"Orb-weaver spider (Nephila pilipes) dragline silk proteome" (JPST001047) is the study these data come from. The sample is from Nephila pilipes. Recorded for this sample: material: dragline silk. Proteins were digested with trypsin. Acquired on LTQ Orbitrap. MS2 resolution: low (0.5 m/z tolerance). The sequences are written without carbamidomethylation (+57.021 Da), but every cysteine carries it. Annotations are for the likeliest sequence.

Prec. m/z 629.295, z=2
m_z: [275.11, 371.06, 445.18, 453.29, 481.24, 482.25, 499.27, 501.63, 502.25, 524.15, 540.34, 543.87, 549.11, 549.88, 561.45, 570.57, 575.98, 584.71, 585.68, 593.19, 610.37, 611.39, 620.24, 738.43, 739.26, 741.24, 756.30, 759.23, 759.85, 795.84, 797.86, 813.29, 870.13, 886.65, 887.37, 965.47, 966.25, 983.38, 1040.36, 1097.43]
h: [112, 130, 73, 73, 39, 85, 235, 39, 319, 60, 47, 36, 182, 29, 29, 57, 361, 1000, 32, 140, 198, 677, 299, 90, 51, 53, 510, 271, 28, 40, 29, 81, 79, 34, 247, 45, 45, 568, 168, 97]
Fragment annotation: 275.11 -> y4, 445.18 -> y6 +GL, 502.25 -> y7 +G, 759.23 -> y9 +EQ, 887.37 -> y10 +Q, 371.06 -> b4, 499.27 -> b5 +Q, 756.30 -> b7 +EQ, 813.29 -> b8 +G, 983.38 -> b10 +GL, 1040.36 -> b11 +G, 1097.43 -> b12 +G, 741.24 -> y9-H2O, 481.24 -> b5-H2O, 482.25 -> b5-NH3, 965.47 -> b10-H2O, 620.24 -> p-H2O^2+
First choice: GQGQQEQGGLGGAA
Chance of being right: 99%
Not ruled out: nothing close
Chemical formula: C49H80N18O21
Calculated mass: 1256.5745 Da
Bond coverage: 7 of 13
Residues whose order the peaks leave open: G1-Q4, E6-Q7, G9-L10